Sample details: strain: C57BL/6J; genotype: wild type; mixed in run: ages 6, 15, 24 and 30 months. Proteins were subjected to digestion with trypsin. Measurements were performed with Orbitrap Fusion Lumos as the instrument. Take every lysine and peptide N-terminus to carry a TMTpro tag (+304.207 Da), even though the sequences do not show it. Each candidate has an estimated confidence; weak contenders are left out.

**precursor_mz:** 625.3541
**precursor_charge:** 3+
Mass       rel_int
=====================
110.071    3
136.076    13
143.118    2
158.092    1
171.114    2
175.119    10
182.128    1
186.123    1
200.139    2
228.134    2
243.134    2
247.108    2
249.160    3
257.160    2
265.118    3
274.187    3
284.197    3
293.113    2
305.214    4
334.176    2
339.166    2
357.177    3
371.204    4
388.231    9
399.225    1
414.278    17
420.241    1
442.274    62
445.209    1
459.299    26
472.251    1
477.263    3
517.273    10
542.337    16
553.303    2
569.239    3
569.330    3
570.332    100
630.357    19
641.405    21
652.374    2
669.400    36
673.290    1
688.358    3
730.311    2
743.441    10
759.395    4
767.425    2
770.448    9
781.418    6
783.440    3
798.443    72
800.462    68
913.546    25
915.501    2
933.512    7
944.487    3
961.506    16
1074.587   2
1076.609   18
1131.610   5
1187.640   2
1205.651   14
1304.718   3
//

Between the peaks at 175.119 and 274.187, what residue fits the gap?
The separation is 99.068, consistent with valine (V) at residue mass 99.068.

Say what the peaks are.
175.119 is y1 +R, 274.187 is y2 +V, 388.231 is y3 +N, 517.273 is y4 +E, 630.357 is y5 +L, 743.441 is y6 +L, 800.462 is y7 +G, 913.546 is y8 +L, 1076.609 is y9 +Y, 1205.651 is y10 +E, 1304.718 is y11 +V, 442.274 is b1 +H, 570.332 is b2 +Q, 669.400 is b3 +V, 798.443 is b4 +E, 961.506 is b5 +Y, 1074.587 is b6 +L, 1131.610 is b7 +G, 158.092 is y1-NH3, 257.160 is y2-NH3, 371.204 is y3-NH3, 783.440 is y7-NH3, 1187.640 is y10-H2O, 553.303 is b2-NH3, 652.374 is b3-NH3, 781.418 is b4-NH3, 944.487 is b5-NH3, 472.251 is b5-H2O^2, 414.278 is a1, 542.337 is a2, 641.405 is a3, 770.448 is a4, 933.512 is a5, 143.118 is int LG-CO, 171.114 is int LG, 200.139 is int QV-CO, 228.134 is int QV, 243.134 is int LE, 265.118 is int EY-CO, 284.197 is int LGL, 293.113 is int EY, 334.176 is int YLG, 339.166 is int QVE-H2O, 357.177 is int QVE, 110.071 is imm H, 136.076 is imm Y, 305.214 is tag ion

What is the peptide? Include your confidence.
HQVEYLGLLENVR (99%)